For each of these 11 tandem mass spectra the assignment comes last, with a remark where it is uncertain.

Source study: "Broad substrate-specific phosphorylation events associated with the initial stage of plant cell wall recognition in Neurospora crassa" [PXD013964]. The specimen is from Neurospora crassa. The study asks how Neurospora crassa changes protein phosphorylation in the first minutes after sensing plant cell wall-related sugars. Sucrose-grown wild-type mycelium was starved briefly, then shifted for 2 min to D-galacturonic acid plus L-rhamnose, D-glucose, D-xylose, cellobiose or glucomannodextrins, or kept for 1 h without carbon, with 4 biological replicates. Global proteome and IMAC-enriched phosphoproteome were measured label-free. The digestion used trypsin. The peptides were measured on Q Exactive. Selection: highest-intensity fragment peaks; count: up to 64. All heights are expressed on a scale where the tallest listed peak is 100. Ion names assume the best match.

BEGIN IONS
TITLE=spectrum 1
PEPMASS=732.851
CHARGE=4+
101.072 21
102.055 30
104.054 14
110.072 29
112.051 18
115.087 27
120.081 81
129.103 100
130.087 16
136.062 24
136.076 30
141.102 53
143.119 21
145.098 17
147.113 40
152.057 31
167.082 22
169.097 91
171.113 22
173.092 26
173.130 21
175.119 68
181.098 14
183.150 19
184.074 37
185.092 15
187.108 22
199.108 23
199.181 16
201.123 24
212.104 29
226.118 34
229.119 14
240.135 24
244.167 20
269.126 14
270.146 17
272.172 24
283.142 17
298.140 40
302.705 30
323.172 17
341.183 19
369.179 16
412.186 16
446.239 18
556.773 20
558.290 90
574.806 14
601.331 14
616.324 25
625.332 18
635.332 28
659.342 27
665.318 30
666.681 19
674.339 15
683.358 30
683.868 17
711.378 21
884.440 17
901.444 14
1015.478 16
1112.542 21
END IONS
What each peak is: 102.055 -> immonium E, 129.103 -> y1-H2O, 130.087 -> y1-NH3, 147.113 -> y1, 556.773 -> y11 2+, 558.290 -> y5, 574.806 -> b11-H3PO4 2+, 625.332 -> b5-NH3, 659.342 -> y6, 665.318 -> b12-H2O 2+, 711.378 -> b6-H3PO4, 901.444 -> y9, 1015.478 -> y10, 1112.542 -> y11
Peptide call: KRDELS[+79.9663]PTPAATPAEATPNGNATPANEK (fair, 70%); else KRDELSPT[+79.9663]PAATPAEATPNGNATPANEK (speculative, 15%)
Protein match: Bromo domain-containing protein (NCU09482, Q7SC01) | Organism: Neurospora crassa

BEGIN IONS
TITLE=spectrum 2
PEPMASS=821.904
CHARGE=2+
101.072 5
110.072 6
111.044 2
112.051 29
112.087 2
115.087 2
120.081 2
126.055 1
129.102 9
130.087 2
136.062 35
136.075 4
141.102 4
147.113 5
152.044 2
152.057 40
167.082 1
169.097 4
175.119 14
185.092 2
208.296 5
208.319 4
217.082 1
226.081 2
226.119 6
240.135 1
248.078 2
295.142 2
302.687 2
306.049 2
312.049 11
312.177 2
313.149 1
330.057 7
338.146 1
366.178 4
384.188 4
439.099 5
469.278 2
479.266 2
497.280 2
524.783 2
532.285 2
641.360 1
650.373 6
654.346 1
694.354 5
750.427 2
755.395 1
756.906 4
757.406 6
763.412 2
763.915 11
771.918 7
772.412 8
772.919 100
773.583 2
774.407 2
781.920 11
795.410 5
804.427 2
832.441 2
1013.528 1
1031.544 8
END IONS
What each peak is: 101.072 -> immonium Q, 112.087 -> immonium R-NH3, 141.102 -> a2, 169.097 -> b2, 175.119 -> y1, 295.142 -> int(PQS-H2O), 313.149 -> int(PQS), 366.178 -> b4-H2O, 384.188 -> b4, 479.266 -> b5-H2O, 524.783 -> y10-H3PO4 2+, 532.285 -> y5, 750.427 -> b7, 772.919 -> p-H3PO4 2+, 795.410 -> y8-H3PO4
Peptide call: APQSIPRPPS[+79.9663]AQASR (fair, 80%); else APQSIPRPPSAQAS[+79.9663]R (speculative, 5%)
Protein match: Inner centromere protein ARK-binding domain-containing protein (NCU05211, Q7S9C3) | Organism: Neurospora crassa

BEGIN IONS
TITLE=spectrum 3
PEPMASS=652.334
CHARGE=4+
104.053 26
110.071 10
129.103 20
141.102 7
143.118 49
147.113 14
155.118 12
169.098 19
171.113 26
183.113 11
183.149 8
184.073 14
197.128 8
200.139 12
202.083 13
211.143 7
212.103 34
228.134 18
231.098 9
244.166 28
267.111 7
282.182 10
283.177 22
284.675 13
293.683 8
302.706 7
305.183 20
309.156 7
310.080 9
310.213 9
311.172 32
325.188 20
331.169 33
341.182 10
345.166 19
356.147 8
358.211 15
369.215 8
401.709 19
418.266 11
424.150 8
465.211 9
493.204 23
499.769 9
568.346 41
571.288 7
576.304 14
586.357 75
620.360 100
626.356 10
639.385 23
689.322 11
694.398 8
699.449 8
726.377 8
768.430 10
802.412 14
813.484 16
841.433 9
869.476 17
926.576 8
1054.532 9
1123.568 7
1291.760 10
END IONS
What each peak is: 104.053 -> immonium M, 129.103 -> y1-H2O, 147.113 -> y1, 200.139 -> y2-H2O, 212.103 -> b3-H3PO4, 228.134 -> int(AGV), 282.182 -> int(IPA), 284.675 -> y6-H2O 2+, 293.683 -> y6 2+, 305.183 -> y3, 310.080 -> b3, 311.172 -> b4-H3PO4, 325.188 -> int(NIP), 369.215 -> int(PALS), 418.266 -> y4, 568.346 -> y6-H2O, 576.304 -> b13-H3PO4 2+, 586.357 -> y6, 699.449 -> y7, 726.377 -> b16-H3PO4 2+, 813.484 -> y8, 926.576 -> y9
Peptide call: AGT[+79.9663]VPSRFPAGAGVNSMLNIPALSAK (good, 85%)
Protein match: RNA binding protein Jsn1 (NCU06199, Q7SBC4) | Organism: Neurospora crassa

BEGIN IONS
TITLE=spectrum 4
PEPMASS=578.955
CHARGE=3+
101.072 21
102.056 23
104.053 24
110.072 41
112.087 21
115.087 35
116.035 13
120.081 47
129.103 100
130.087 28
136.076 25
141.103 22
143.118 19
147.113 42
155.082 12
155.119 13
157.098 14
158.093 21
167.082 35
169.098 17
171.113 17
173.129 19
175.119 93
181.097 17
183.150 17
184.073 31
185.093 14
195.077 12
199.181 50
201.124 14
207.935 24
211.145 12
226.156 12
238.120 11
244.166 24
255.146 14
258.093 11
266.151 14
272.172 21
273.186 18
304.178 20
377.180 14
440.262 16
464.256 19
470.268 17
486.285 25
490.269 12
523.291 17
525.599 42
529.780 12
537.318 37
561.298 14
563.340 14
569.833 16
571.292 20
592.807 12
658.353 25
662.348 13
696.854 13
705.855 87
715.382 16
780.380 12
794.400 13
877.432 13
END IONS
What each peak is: 102.056 -> immonium E, 112.087 -> immonium R-NH3, 158.093 -> y1-NH3, 175.119 -> y1, 199.181 -> a2, 377.180 -> y3, 490.269 -> y4, 561.298 -> y5, 592.807 -> y11-H3PO4 2+, 658.353 -> y6, 705.855 -> y13-H3PO4 2+
Peptide call: LLPESRAET[+79.9663]PAISDR (good, 90%); else LLPES[+79.9663]RAETPAISDR (speculative, 10%)
Protein match: Kinesin heavy chain (kin, P48467) | Organism: Neurospora crassa

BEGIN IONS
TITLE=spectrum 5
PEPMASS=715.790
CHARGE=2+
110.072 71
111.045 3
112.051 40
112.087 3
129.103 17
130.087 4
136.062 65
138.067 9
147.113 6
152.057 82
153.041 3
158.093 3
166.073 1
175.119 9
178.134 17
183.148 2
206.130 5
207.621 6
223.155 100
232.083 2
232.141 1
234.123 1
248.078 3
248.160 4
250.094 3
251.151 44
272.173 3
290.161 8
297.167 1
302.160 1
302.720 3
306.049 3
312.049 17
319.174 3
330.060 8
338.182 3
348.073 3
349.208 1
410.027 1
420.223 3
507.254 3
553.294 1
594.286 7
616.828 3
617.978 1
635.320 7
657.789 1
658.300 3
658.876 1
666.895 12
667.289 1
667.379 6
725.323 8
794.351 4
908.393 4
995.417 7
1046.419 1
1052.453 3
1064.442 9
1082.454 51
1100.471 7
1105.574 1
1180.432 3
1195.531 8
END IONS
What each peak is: 110.072 -> immonium H, 112.087 -> immonium R-NH3, 158.093 -> y1-NH3, 175.119 -> y1, 223.155 -> a2, 232.141 -> y2, 251.151 -> b2, 319.174 -> y3, 338.182 -> b3, 420.223 -> y4, 507.254 -> y5, 594.286 -> y6, 725.323 -> y7, 794.351 -> y8-H3PO4, 908.393 -> y9-H3PO4, 995.417 -> y10-H3PO4, 1082.454 -> y11-H3PO4, 1180.432 -> y11, 1195.531 -> y12-H3PO4
Peptide call: HISSNS[+79.9663]MSSTSGR (fair, 75%); else HISS[+79.9663]NSMSSTSGR (speculative, 20%)
Protein match: Spindle poison sensitivity protein Scp3 (NCU05007, Q7RWD0) | Organism: Neurospora crassa

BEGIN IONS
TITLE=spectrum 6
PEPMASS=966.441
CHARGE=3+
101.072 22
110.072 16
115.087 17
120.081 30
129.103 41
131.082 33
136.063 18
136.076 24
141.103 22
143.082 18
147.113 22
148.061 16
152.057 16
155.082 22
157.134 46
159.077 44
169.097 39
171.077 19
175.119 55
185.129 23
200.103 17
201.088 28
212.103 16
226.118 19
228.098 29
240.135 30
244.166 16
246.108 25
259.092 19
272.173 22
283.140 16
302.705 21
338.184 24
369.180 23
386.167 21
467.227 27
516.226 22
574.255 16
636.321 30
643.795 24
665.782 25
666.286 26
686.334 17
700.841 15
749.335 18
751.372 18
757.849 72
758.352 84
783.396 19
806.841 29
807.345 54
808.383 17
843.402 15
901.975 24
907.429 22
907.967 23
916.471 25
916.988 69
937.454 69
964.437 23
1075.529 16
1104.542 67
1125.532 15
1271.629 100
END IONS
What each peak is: 131.082 -> a2, 136.076 -> immonium Y, 159.077 -> b2, 175.119 -> y1, 228.098 -> b3-H2O, 246.108 -> b3, 338.184 -> y2, 386.167 -> b5-H2O, 467.227 -> y3, 574.255 -> b7-H2O, 636.321 -> y11 2+, 907.429 -> y7, 964.437 -> y8, 1104.542 -> y21-H3PO4 2+, 1271.629 -> y11
Peptide call: SASGTSTPNSGSSRPAT[+79.9663]PPLGPVEDEYR (tentative, 45%); else SASGTSTPNS[+79.9663]GSSRPATPPLGPVEDEYR (speculative, 20%); else SASGTSTPNSGSS[+79.9663]RPATPPLGPVEDEYR (speculative, 15%); else SASGTSTPNSGS[+79.9663]SRPATPPLGPVEDEYR (speculative, 10%)
Protein match: Glutamate--cysteine ligase (gcs-1, Q8X0X0) | Organism: Neurospora crassa

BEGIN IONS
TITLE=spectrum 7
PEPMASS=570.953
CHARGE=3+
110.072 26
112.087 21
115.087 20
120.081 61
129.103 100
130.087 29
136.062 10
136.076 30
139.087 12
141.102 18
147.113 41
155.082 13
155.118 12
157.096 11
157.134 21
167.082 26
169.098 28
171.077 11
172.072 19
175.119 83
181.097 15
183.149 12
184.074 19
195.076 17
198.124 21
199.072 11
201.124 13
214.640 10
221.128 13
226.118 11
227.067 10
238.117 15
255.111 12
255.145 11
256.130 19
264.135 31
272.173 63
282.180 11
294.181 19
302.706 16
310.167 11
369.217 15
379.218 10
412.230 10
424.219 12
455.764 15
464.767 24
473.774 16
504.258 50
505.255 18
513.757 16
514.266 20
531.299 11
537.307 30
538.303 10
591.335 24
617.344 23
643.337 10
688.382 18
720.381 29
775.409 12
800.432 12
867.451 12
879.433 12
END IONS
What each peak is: 112.087 -> immonium R-NH3, 136.076 -> immonium Y, 175.119 -> y1, 183.149 -> a2, 255.145 -> y2-NH3, 256.130 -> int(PAS), 272.173 -> y2, 282.180 -> b3, 369.217 -> b4, 424.219 -> int(PASPA), 504.258 -> y4-H3PO4, 537.307 -> b6, 538.303 -> p-H3PO4 3+, 617.344 -> y5-H3PO4, 688.382 -> y6-H3PO4, 775.409 -> y7-H3PO4
Peptide call: IPASPAISTSALYS[+79.9663]PR (firm, 98%)
Protein match: Uncharacterized protein (NCU03035, Q7SDH3) | Organism: Neurospora crassa

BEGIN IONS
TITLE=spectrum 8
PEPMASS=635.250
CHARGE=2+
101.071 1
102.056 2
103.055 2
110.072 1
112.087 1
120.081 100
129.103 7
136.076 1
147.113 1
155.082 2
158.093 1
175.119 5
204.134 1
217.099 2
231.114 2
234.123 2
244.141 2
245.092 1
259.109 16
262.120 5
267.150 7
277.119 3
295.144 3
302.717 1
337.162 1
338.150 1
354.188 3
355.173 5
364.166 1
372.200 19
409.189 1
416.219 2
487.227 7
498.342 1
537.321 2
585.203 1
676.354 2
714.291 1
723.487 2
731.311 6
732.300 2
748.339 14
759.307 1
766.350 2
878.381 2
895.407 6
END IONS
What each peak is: 101.071 -> immonium Q, 102.056 -> a1, 112.087 -> immonium R-NH3, 120.081 -> immonium F, 158.093 -> y1-NH3, 175.119 -> y1, 234.123 -> int(FN-CO), 244.141 -> y2-H3PO4, 259.109 -> b2-H2O, 262.120 -> int(FN), 267.150 -> int(FF-CO), 277.119 -> b2, 295.144 -> int(FF), 372.200 -> y3-H3PO4, 409.189 -> int(FFN), 487.227 -> y4-H3PO4, 585.203 -> y4, 748.339 -> y6-H3PO4, 895.407 -> y7-H3PO4
Peptide call: [+42.0106]-SFFNFDQS[+79.9663]R (firm, 99%)
Protein match: Topisomerase II associated protein (NCU06540, Q7S9I6) | Organism: Neurospora crassa

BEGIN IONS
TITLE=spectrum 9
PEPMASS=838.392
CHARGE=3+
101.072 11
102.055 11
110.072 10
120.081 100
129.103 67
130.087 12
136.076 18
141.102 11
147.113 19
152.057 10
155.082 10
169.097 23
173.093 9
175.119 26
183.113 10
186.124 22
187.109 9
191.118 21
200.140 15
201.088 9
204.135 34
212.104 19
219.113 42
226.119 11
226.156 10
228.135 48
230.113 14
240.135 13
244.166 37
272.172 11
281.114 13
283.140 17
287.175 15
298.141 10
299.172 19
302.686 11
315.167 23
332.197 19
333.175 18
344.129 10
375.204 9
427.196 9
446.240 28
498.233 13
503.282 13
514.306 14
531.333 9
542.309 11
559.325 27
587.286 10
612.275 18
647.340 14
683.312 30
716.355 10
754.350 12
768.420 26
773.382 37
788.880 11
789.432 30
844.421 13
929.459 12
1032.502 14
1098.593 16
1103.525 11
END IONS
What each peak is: 102.055 -> immonium E, 120.081 -> immonium F, 129.103 -> y1-H2O, 130.087 -> y1-NH3, 147.113 -> y1, 186.124 -> y2-H2O, 187.109 -> y2-NH3, 191.118 -> a2, 204.135 -> y2, 212.104 -> int(PGG), 219.113 -> b2, 230.113 -> int(AAS), 283.140 -> int(PGGA), 315.167 -> y3-H2O, 332.197 -> b3, 333.175 -> y3, 375.204 -> int(FLN), 427.196 -> int(PGGASG), 446.240 -> b4, 503.282 -> y5, 531.333 -> a5, 559.325 -> b5, 647.340 -> y7, 716.355 -> y8-H3PO4, 773.382 -> y9-H3PO4, 844.421 -> y10-H3PO4, 1032.502 -> y12-H3PO4, 1103.525 -> y13-H3PO4
Peptide call: AFLNLPGGASGANAAASTAGS[+79.9663]GSGIEGK (firm, 99%)
Protein match: V-SNARE (NCU00242, Q7RZW9) | Organism: Neurospora crassa

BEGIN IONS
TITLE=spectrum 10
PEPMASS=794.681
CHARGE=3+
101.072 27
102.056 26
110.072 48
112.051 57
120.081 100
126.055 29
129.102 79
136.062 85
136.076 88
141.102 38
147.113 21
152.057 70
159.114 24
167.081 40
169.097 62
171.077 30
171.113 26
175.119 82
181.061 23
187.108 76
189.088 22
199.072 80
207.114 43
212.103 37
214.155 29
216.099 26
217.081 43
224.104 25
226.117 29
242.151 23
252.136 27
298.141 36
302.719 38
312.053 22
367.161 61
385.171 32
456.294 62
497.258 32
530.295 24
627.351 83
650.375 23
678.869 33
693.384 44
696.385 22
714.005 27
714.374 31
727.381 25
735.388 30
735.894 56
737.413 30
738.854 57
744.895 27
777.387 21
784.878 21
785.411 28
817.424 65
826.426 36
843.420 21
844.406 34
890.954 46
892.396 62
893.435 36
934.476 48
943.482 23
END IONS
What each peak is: 102.056 -> immonium E, 110.072 -> immonium H, 120.081 -> immonium F, 175.119 -> y1, 456.294 -> y4, 650.375 -> y6, 738.854 -> y13 2+, 844.406 -> y15 2+
Peptide call: SGS[+79.9663]PTGGAPNPFSDHNEGHPALR (tentative, 50%); else S[+79.9663]GSPTGGAPNPFSDHNEGHPALR (speculative, 20%); else SGSPT[+79.9663]GGAPNPFSDHNEGHPALR (speculative, 15%)
Protein match: Extracellular membrane protein CFEM domain-containing protein (NCU08681, Q7S8V4) | Organism: Neurospora crassa

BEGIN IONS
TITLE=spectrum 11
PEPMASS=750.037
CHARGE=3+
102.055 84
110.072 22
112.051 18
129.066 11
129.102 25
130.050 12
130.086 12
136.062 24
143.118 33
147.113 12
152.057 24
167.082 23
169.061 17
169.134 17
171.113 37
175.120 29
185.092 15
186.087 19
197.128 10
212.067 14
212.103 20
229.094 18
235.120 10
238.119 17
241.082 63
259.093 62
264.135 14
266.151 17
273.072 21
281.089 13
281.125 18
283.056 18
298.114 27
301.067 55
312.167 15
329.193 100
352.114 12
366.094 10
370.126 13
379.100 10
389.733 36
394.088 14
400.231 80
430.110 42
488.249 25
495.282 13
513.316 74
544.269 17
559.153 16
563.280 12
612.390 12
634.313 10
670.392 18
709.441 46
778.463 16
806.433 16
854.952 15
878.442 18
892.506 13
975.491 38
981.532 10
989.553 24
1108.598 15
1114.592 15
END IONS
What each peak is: 110.072 -> immonium H, 129.102 -> y1-H2O, 130.086 -> y1-NH3, 143.118 -> a2, 147.113 -> y1, 171.113 -> b2, 806.433 -> y14 2+, 854.952 -> y15 2+, 1108.598 -> y9
Peptide call: VATTS[+79.9663]PPPHATPVLQHQQMK (tentative, 60%); else VATT[+79.9663]SPPPHATPVLQHQQMK (speculative, 20%); else VAT[+79.9663]TSPPPHATPVLQHQQMK (speculative, 10%)
Protein match: Transcription factor (NCU10258, V5IPR6) | Organism: Neurospora crassa